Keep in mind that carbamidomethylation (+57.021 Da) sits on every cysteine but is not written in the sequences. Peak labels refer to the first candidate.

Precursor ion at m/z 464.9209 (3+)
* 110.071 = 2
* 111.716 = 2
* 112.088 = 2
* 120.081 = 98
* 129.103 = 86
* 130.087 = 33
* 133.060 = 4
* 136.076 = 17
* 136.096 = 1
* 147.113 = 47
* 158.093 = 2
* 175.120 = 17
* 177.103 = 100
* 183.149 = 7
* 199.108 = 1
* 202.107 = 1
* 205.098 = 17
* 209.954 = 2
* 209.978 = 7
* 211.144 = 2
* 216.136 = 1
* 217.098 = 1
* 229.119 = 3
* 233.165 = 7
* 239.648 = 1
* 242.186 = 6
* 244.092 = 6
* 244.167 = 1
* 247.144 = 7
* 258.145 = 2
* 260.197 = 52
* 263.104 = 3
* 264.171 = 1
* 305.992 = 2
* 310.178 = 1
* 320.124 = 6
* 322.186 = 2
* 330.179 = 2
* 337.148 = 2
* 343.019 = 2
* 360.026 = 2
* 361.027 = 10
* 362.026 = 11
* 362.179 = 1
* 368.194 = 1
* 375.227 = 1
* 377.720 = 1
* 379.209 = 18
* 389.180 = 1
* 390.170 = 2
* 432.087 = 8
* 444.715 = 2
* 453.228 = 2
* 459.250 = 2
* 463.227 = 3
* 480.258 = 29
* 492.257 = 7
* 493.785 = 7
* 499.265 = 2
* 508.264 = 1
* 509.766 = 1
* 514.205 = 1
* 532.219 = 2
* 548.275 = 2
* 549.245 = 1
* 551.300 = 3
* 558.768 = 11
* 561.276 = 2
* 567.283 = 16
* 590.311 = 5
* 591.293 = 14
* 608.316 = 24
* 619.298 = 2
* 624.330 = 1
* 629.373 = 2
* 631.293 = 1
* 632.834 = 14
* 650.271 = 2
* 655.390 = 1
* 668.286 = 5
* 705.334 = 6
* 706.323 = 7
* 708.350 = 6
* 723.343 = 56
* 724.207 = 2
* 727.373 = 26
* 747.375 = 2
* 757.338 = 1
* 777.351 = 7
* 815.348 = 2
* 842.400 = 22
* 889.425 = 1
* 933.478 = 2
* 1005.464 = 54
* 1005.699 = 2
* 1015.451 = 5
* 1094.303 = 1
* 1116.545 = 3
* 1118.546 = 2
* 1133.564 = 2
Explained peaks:
- imm(R-NH3), 112.09
- y1-H2O, 129.10
- y1-NH3, 130.09
- imm(Y), 136.08
- y1, 147.11
- y2-H2O, 242.19
- y2, 260.20
- a2, 264.17
- y3, 375.23
- b3-H2O, 389.18
- b3-NH3, 390.17
- b7-NH3++, 444.72
- b7++, 453.23
- p-NH3+++, 459.25
- y8++, 493.79
- NRVE internal, 499.27
- b8++, 509.77
- YDNR internal, 549.25
- y9++, 551.30
- b9-NH3++, 558.77
- b9++, 567.28
- y10++, 632.83
- b9-NH3, 1116.55
- b9, 1133.56
Rank 1: KYDNRVELDLK
Confidence in the match: firm, 99%
Runners-up: nothing close
Formula: C61H101N17O20; Calculated monoisotopic mass: 1391.7409 Da; Explained intensity: 32%; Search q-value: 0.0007; Residues whose order the peaks leave open: N4-E7

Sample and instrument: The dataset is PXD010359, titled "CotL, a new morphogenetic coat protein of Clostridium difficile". Taxon: Clostridioides difficile 630. Sample conditions: strain: 630; material: spores; extract: total spore proteins, urea 8 M. Digestion of the proteins employed trypsin. MS2 spectra: HCD, acquired on Q Exactive HF.